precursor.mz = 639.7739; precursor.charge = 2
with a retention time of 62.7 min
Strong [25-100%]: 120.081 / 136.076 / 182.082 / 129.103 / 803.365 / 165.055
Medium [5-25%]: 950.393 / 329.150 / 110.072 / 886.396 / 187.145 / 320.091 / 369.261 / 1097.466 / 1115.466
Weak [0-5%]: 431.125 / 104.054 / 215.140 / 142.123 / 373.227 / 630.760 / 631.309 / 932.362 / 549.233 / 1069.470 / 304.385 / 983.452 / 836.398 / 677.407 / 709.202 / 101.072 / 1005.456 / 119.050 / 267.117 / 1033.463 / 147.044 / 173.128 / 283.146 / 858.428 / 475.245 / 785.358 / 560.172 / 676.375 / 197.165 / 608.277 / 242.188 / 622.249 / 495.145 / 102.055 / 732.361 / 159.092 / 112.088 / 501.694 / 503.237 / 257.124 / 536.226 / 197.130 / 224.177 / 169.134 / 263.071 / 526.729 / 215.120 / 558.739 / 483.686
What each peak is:
m/z 182.082: y1
m/z 329.150: y2
m/z 242.188: b2
m/z 373.227: b3
m/z 631.309: b5
m/z 803.365: b7
m/z 950.393: b8
m/z 1097.466: b9
m/z 549.233: b9^2+
m/z 224.177: b2-H2O
m/z 785.358: b7-H2O
m/z 886.396: b8-CH4SO
m/z 1033.463: b9-CH4SO
m/z 1069.470: a9
m/z 630.760: precursor-H2O^2+
m/z 263.071: int(DM(+15.99))
m/z 320.091: int(GDM(+15.99))
m/z 102.055: imm(E)
m/z 104.054: imm(M)
m/z 120.081: imm(F)
m/z 136.076: imm(Y)
First choice: KLMEEGDM(+15.99)FY (prob. 99%)
Mods: oxidation on M8; Chemical formula: C56H83N11O19S2; Mass error: +1.9 ppm; Precursor neutral mass: 1277.533 Da

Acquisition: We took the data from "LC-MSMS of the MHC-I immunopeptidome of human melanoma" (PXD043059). The sample originates from Homo sapiens. Sample details: extract: MHC class I immunoprecipitated peptides. Digestion protocol: none (no protease). Tandem mass spectra were obtained on orbitrap.